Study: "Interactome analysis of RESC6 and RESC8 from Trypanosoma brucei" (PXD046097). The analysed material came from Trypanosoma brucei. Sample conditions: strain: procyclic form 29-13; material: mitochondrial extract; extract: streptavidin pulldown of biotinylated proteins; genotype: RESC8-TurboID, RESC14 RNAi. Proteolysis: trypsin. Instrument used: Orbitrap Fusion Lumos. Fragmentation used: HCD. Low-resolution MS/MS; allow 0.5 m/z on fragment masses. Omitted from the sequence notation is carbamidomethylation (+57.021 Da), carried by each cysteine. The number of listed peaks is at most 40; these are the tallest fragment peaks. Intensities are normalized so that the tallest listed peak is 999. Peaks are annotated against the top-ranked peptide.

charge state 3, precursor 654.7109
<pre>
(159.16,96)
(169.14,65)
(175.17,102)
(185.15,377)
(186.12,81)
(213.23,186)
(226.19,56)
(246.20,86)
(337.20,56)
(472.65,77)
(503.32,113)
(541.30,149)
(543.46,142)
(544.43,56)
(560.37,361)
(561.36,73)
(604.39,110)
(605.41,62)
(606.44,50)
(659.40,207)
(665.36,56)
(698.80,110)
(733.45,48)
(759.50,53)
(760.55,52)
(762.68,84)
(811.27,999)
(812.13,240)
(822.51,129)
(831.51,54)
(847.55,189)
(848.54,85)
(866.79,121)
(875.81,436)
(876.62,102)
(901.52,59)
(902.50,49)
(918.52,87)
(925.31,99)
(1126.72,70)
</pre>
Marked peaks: 175.17 y1 | 185.15 a2 | 213.23 b2 | 246.20 y2 | 541.30 y15^3 | 543.46 y5 | 544.43 y5 iso1 | 698.80 y13^2 | 759.50 y7 | 762.68 y14^2 | 811.27 y15^2 | 875.81 y16^2 | 901.52 y9 | 925.31 y17^2 | 1126.72 y11
Possible sequences:
1. LVEPQLRPQAATDALLAR (prob. 0.99)
Elemental formula: C86H148N26O26
Calculated mass: 1961.1058 Da
Error: +2.6 ppm
Bond coverage: 11 of 17
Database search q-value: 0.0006
Taxon: Trypanosoma brucei
Neutral mass: 1961.111 Da